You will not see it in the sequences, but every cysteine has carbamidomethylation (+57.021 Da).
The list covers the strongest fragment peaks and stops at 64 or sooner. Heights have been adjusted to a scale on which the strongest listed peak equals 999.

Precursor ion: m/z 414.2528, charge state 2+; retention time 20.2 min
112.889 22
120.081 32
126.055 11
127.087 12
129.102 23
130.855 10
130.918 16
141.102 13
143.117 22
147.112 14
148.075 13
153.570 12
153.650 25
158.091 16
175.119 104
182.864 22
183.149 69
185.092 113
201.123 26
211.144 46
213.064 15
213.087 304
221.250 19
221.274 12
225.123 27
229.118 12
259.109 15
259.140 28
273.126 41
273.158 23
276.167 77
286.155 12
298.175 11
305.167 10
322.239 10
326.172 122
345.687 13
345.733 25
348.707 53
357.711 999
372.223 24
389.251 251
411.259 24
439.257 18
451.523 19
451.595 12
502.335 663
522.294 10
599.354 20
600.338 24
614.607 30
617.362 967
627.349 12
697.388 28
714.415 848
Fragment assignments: 175.119 (y1), 276.167 (y2), 389.251 (y3), 502.335 (y4), 617.362 (y5), 714.415 (y6), 357.711 (y6^2+), 211.144 (b2), 326.172 (b3), 439.257 (b4), 158.091 (y1-NH3), 259.140 (y2-NH3), 372.223 (y3-NH3), 599.354 (y5-H2O), 600.338 (y5-NH3), 697.388 (y6-NH3), 348.707 (y6-H2O^2+), 183.149 (a2), 298.175 (a3), 411.259 (a4), 185.092 (PD-CO internal), 201.123 (DI-CO internal), 213.087 (PD internal), 229.118 (DI internal)
Candidate: IPDILTR (secure, 99%)
PTMs: none | Error: -0.2 ppm | Matched intensity: 90% | Bonds covered: 6 of 6 | Protein's organism: Saccharomyces cerevisiae | Precursor neutral mass: 826.491 Da

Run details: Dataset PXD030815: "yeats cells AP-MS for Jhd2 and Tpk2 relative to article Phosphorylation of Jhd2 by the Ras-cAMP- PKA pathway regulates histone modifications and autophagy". The specimen is from Saccharomyces cerevisiae. Sample details: material: affinity-purified protein complexes from cell lysate; medium: YPD rich medium; time: grown to OD600 1.0; extract: anti-FLAG or IgG bead affinity purification, on-bead trypsin digest. Protease used: trypsin. Run on Q Exactive HF, fragmented with HCD.